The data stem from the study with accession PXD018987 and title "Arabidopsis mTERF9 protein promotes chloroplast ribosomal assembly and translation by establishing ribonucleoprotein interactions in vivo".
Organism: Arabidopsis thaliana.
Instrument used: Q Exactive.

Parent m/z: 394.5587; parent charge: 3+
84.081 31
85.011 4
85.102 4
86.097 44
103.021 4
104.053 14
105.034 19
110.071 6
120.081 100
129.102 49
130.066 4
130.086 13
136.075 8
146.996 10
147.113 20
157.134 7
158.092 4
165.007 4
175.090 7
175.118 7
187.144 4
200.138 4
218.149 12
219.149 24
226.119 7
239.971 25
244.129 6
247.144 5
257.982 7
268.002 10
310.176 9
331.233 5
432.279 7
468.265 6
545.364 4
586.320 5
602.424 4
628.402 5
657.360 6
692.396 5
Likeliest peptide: FVDKM(+15.99)ITLAK, 99%
Share of listed intensity explained: 68% | From protein: Large ribosomal subunit protein bL17c (RPL17, Q9M385)
Ion assignments:
84.081 31 imm(K-NH3)
85.011 4 n/a
85.102 4 n/a
86.097 44 imm(L/I)
103.021 4 n/a
104.053 14 imm(M)
105.034 19 n/a
110.071 6 n/a
120.081 100 imm(F)
129.102 49 y1-H2O
130.066 4 n/a
130.086 13 y1-NH3
136.075 8 n/a
146.996 10 n/a
147.113 20 y1
157.134 7 n/a
158.092 4 n/a
165.007 4 n/a
175.090 7 n/a
175.118 7 n/a
187.144 4 n/a
200.138 4 y2-H2O
218.149 12 y2
219.149 24 a2
226.119 7 n/a
239.971 25 n/a
244.129 6 int. DK
247.144 5 b2
257.982 7 n/a
268.002 10 n/a
310.176 9 n/a
331.233 5 y3
432.279 7 y4
468.265 6 y8++
545.364 4 y5
586.320 5 n/a
602.424 4 n/a
628.402 5 y6-CH4SO
657.360 6 n/a
692.396 5 y6